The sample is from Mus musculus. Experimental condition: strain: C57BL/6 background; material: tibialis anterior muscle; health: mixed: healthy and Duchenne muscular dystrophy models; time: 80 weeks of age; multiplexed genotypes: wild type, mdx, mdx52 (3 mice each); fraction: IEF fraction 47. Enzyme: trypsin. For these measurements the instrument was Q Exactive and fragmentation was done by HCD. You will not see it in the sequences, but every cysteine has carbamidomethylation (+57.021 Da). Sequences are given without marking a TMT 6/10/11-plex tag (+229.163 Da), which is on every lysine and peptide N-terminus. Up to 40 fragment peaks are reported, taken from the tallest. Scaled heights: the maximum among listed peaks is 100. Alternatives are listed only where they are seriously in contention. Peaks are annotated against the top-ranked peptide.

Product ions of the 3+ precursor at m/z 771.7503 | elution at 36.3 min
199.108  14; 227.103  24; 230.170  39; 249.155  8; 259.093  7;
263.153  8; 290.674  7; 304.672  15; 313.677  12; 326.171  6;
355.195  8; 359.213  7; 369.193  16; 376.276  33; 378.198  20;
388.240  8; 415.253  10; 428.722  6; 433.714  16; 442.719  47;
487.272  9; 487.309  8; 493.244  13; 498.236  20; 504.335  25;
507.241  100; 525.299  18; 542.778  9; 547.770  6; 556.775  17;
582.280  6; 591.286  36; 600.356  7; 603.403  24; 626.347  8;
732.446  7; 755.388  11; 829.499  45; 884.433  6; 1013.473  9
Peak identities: {"y1 +K": 376.276, "y2 +Q": 504.335, "y3 +V": 603.403, "y4 +E": 732.446, "y5 +P": 829.499, "y5^2+": 415.253, "b2 +AS": 388.240, "b3 +H": 525.299, "b3^2+": 263.153, "b4 +T": 626.347, "b4^2+": 313.677, "b5 +E": 755.388, "b5^2+": 378.198, "b6 +E": 884.433, "b6^2+": 442.719, "b7 +E": 1013.473, "b7^2+": 507.241, "b8^2+ +V": 556.775, "y2-NH3": 487.309, "b4-H2O^2+": 304.672, "b5-H2O^2+": 369.193, "b6-H2O^2+": 433.714, "b7-H2O^2+": 498.236, "b8-H2O^2+": 547.770, "b9-H2O^2+": 591.286, "internal PE-CO": 199.108, "internal PE": 227.103, "internal EE": 259.093, "internal VPE": 326.171, "whole tag": 230.170}
Top hit: ASHTEEEVSVSVPEVQK - 99%
Formula: C94[13C]8H167N23[15N]2O35 | Bonds covered: 12 of 16 | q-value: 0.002 | From protein: Titin (Ttn, A2ASS6) | Location: 10136-10152 | Protein's organism: Mus musculus | Neutral mass: 2312.229 Da | Order not fixed by the main ion series: A1-S2, S9-V12